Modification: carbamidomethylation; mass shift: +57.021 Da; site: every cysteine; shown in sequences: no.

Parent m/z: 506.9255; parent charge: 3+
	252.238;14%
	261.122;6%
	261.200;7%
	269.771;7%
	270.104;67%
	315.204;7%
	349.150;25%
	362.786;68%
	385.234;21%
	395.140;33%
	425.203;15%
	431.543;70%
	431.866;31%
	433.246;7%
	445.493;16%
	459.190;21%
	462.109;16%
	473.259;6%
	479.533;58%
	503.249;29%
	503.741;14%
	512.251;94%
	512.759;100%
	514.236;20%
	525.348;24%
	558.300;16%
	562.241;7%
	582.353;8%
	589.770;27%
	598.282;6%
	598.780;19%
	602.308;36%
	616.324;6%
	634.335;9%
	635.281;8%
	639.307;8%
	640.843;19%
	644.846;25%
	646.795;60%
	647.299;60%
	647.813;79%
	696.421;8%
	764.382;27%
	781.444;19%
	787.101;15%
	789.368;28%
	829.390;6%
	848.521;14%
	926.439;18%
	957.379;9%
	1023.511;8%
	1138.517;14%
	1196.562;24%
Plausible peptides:
  LLPGDPYEKACQK 0.99
Calculated mass: 1517.7548 Da
Error: -0.1 ppm
Intensity explained: 25%
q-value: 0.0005
Stretches of unproven order: Y7-E8, K9-K13
Matched peaks: 634.335: y5+, 926.439: y7+, 1023.511: y8+, 512.251: y8++, 1138.517: y9+, 598.282: y10++, 646.795: y11++, 503.249: y8-H2O++, 503.741: y8-NH3++, 589.770: y10-NH3++, 647.299: y11++ M+1

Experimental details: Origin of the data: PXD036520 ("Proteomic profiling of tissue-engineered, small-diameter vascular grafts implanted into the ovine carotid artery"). The sample analysed here came from Ovis aries. Proteomic profiling of biodegradable small-diameter tissue-engineered vascular grafts explanted from the sheep carotid artery after long-term implantation, to find molecular signatures of graft remodelling or failure. Grafts are compared with intact contralateral carotid arteries from the same animals. Protease: trypsin. Instrument used: timsTOF Pro.